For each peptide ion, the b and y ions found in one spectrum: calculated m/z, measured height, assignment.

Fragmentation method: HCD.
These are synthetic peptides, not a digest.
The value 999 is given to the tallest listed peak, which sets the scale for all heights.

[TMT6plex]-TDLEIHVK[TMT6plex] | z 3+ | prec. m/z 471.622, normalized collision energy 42
306.705:330 y3^2+
331.218:70 b1
363.247:10 y4^2+
376.276:999 y1
446.245:879 b2
469.761:20 b6^2+
475.344:929 y2
559.329:390 b3
612.403:160 y3
688.371:829 b4
725.487:20 y4
801.456:130 b5

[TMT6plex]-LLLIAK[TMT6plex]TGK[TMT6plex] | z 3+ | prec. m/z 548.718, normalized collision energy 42
343.254:999 b1
376.276:170 y1
433.297:400 y2
446.305:160 y4^2+
456.338:859 b2
481.824:430 y5^2+
534.345:599 y3
538.366:390 y6^2+
555.904:180 b6^2+
569.422:749 b3
594.908:430 y7^2+
606.428:40 b7^2+
634.939:30 b8^2+
651.450:500 y8^2+
682.506:330 b4
753.544:160 b5
891.603:90 y4
962.640:170 y5
1075.724:90 y6
1188.808:40 y7

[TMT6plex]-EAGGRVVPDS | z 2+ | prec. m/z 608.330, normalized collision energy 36
318.130:280 y3
350.701:140 b5^2+
359.213:90 b1
400.235:70 b6^2+
417.198:30 y4
430.250:30 b2
449.769:210 b7^2+
487.271:20 b3
498.295:30 b8^2+
544.293:20 b4
555.809:999 b9^2+
786.410:20 y8
857.448:80 y9
898.531:30 b7

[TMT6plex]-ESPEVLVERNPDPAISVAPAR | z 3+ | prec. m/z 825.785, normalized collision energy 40
175.119:150 y1
343.209:70 y3
359.213:160 b1
414.246:50 y4
446.245:110 b2
513.314:30 y5
600.346:60 y6
634.856:80 b9^2+
672.340:180 b4
682.376:40 y13^2+
691.878:50 b10^2+
713.430:40 y7
740.404:10 b11^2+
746.897:10 y14^2+
771.409:210 b5
784.468:20 y8
797.917:480 b12^2+
846.444:20 b13^2+
852.973:10 y16^2+
881.520:999 y9
884.493:150 b6
902.507:30 y17^2+
938.504:30 b15^2+
982.020:50 b16^2+
983.561:60 b7
996.547:20 y10
1015.555:40 y19^2+
1031.555:20 b17^2+
1059.071:30 y20^2+
1067.073:10 b18^2+
1093.600:100 y11
1112.604:40 b8
1151.118:20 b20^2+
1207.643:50 y12

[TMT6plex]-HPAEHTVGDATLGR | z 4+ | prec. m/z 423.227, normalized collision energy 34
173.116:30 y3^2+
175.119:360 y1
184.118:150 b1^2+
232.140:709 y2
232.645:30 b2^2+
259.158:20 y5^2+
267.812:200 b5^3+
268.163:60 b3^2+
301.494:120 b6^3+
332.684:100 b4^2+
345.224:999 y3
353.524:40 b8^3+
367.229:859 b1
385.863:30 y11^3+
391.867:210 b9^3+
401.214:699 b5^2+
446.272:579 y4
451.738:500 b6^2+
464.282:20 b2
501.272:100 b7^2+
517.309:420 y5
529.783:130 b8^2+
535.319:200 b3
578.291:290 y11^2+
587.296:649 b9^2+
613.810:40 y12^2+
622.815:70 b10^2+
632.336:100 y6
664.362:589 b4
689.358:589 y7
788.426:70 y8
801.421:70 b5

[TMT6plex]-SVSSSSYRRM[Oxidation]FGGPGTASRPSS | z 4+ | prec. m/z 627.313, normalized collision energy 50
106.050:110 y1
193.082:200 y2
290.135:889 y3
317.202:949 b1
413.893:190 b9^3+
416.271:999 b2
430.217:70 y9^2+
446.236:240 y4
503.303:829 b3
533.268:490 y5
542.285:350 b8^2+
590.335:609 b4
604.305:879 y6
677.367:440 b5
705.353:360 y7
762.374:919 y8
764.399:430 b6
859.427:240 y9
916.448:150 y10
927.462:190 b7
973.470:110 y11

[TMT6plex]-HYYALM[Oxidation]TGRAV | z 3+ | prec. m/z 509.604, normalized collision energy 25
252.150:10 y5^2+
265.650:60 b2^2+
325.668:110 y6^2+
347.182:400 b3^2+
367.229:130 b1
382.210:230 y7^2+
382.700:999 b4^2+
402.246:180 y4
417.729:40 y8^2+
439.242:260 b5^2+
499.260:20 y9^2+
503.294:539 y5
512.760:260 b6^2+
530.292:250 b2
563.284:30 b7^2+
650.329:500 y6
693.356:130 b3
705.364:20 b10^2+
763.413:160 y7
764.393:410 b4
834.450:110 y8
877.477:90 b5
997.514:10 y9

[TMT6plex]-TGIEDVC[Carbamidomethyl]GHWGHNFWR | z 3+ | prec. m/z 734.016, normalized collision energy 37
175.119:649 y1
331.218:90 b1
361.198:80 y2
380.188:40 y5^2+
388.239:100 b2
501.323:250 b3
501.738:30 y7^2+
508.267:90 y3
570.268:70 y8^2+
598.779:30 y9^2+
599.790:70 b9^2+
622.310:160 y4
630.366:190 b4
678.794:40 y10^2+
721.340:80 b11^2+
745.393:999 b5
759.369:150 y5
816.390:639 y6
844.461:270 b6
1002.469:579 y7
1004.492:280 b7
1061.513:350 b8
1139.528:60 y8
1196.550:130 y9
1198.572:60 b9
1356.580:80 y10

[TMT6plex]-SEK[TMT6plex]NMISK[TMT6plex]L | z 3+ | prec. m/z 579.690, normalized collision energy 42
317.202:250 b1
402.255:150 b3^2+
410.762:80 y5^2+
446.245:350 b2
459.276:669 b4^2+
489.360:270 y2
524.797:849 b5^2+
576.392:999 y3
581.339:360 b6^2+
624.855:220 b7^2+
646.412:190 y7^2+
689.476:350 y4
710.934:190 y8^2+
803.503:40 b3
820.516:160 y5
917.546:110 b4
934.559:170 y6
1048.586:110 b5
1161.670:70 b6
1248.702:50 b7

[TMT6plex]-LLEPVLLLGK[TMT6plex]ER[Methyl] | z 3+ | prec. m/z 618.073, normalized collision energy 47
189.135:519 y1
318.177:40 y2
343.254:629 b1
366.732:20 y4^2+
456.338:470 b2
479.816:30 y6^2+
536.358:40 y7^2+
585.381:999 b3
585.892:10 y8^2+
634.419:90 y9^2+
675.435:60 y3
682.434:140 b4
698.940:10 y10^2+
732.457:110 y4
781.502:260 b5
845.541:100 y5
894.586:100 b6
958.625:70 y6
1007.670:20 b7
1071.709:70 y7
1170.777:20 y8
1267.830:90 y9
1396.873:10 y10